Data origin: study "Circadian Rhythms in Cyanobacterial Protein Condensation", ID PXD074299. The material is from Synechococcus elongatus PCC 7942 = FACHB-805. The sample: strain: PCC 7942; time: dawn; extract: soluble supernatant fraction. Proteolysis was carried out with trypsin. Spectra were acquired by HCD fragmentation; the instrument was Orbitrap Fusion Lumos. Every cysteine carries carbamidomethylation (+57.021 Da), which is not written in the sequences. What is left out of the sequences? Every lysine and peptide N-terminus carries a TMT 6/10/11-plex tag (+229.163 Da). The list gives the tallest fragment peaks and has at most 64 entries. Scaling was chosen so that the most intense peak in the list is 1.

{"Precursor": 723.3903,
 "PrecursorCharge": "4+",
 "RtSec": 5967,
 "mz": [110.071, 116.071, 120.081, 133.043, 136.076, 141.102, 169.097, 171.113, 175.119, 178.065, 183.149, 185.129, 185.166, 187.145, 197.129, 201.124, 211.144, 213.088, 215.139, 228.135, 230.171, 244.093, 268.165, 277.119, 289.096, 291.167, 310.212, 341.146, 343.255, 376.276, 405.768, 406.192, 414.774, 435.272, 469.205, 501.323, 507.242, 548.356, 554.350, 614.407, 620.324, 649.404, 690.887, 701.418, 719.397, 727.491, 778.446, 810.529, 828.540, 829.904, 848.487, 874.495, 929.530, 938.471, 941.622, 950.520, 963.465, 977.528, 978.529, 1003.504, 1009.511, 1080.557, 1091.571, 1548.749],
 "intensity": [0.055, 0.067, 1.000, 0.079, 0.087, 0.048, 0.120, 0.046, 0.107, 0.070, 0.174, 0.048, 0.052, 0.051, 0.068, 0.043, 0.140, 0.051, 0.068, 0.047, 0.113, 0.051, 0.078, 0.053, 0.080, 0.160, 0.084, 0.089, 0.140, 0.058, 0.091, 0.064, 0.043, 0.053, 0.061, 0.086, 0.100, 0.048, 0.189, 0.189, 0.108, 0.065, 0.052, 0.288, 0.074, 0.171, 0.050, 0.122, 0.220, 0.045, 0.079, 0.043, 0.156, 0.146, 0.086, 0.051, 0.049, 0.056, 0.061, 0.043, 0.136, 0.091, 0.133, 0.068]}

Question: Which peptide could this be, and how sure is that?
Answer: {"LGTLLTIICQPDQQAACETILFR": 0.99}

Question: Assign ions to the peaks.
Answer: 175.12: y1, 435.27: y3, 548.36: y4, 649.40: y5, 778.45: y6, 938.47: y7, 1009.51: y8, 1080.56: y9, 1548.75: y13, 343.26: b1, 501.32: b3, 614.41: b4, 727.49: b5, 828.54: b6, 941.62: b7, 829.90: y14-H2O++, 810.53: b6-H2O, 187.15: int(TL-CO), 197.13: int(TL-H2O), 213.09: int(PD), 215.14: int(TL), 244.09: int(DQ), 289.10: int(CQ), 341.15: int(QPD), 469.21: int(QPDQ), 120.08: immonium F, 133.04: immonium C(cam), 230.17: intact tag

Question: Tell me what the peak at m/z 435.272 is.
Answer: The ion y3 accounts for m/z 435.272: the last 3 residues (LFR), charge 1+.

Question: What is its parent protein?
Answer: Putative nickel insertion protein (Synpcc7942_2351, Q31KN8), residues 301 to 323 (other genes whose proteins hold it: 1).